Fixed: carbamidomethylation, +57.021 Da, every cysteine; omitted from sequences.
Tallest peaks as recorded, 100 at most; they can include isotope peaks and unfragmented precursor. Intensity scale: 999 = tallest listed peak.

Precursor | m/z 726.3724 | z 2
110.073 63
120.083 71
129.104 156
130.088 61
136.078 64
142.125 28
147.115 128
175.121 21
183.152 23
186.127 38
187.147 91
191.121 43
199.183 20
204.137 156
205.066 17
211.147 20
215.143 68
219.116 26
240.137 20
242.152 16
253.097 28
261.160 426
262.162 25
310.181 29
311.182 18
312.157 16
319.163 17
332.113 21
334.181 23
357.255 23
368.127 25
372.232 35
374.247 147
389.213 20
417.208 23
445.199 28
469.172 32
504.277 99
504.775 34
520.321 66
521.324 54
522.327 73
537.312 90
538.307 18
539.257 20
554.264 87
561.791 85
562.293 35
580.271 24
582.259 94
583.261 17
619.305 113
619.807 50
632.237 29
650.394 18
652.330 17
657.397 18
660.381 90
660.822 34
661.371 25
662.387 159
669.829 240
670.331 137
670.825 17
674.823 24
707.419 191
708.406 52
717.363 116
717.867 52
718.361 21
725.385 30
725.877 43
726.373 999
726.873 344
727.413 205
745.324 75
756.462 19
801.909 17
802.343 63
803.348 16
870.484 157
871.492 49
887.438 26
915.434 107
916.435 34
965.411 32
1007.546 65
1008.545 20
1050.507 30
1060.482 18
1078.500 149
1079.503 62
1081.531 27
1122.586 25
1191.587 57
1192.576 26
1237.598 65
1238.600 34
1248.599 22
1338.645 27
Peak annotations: 110.073: Imm-H, 129.104: y1-H2O+, 130.088: y1-NH3+, 136.078: Imm-Y, 147.115: y1+, 186.127: y2-H2O+, 187.147: a2+, 204.137: y2+, 215.143: b2+, 253.097: int(DH), 261.160: y3+, 262.162: y3+ isotope, 312.157: b3-H2O+, 332.113: int(TDD), 334.181: int(YGL), 368.127: int(DDH), 374.247: y4+, 417.208: a4+, 445.199: b4+, 469.172: int(TDDH), 504.277: y9++, 504.775: y9++ isotope, 537.312: y5+, 554.264: a5+, 561.791: y10++, 562.293: y10++ isotope, 582.259: b5+, 583.261: b5+ isotope, 619.305: y11++, 619.807: y11++ isotope, 650.394: y6+, 660.822: y12-H2O++, 669.829: y12++, 670.331: y12++ isotope, 707.419: y7+, 717.363: precursor-H2O++, 717.867: precursor-H2O++ isotope, 726.373: precursor++, 726.873: precursor++ isotope, 745.324: b6+, 802.343: b7+, 803.348: b7+ isotope, 870.484: y8+, 871.492: y8+ isotope, 887.438: a8+, 915.434: b8+, 916.435: b8+ isotope, 1007.546: y9+, 1008.545: y9+ isotope, 1050.507: a9+, 1060.482: b9-H2O+, 1078.500: b9+, 1079.503: b9+ isotope, 1191.587: b10+, 1237.598: y11+, 1238.600: y11+ isotope, 1248.599: b11+, 1338.645: y12+
Top candidate: ITDDHYGLYIGGK
Estimated confidence: 99%
Also possible: none
Elemental formula: C66H98N16O21
Bond coverage: 12 of 12
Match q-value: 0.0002
Source protein: Putative aldehyde dehydrogenase AldA (BTBSAS_90104, A0A1D2JTI4)
Residues: 4-16
Organism: Brochothrix thermosphacta
Order not fixed by the main ion series: none

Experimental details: Experimental condition: material: bacterial cells; medium: meat simulation medium; time: exponential growth phase. Digestion protease: trypsin. Fragmentation: HCD; instrument: Q Exactive HF-X.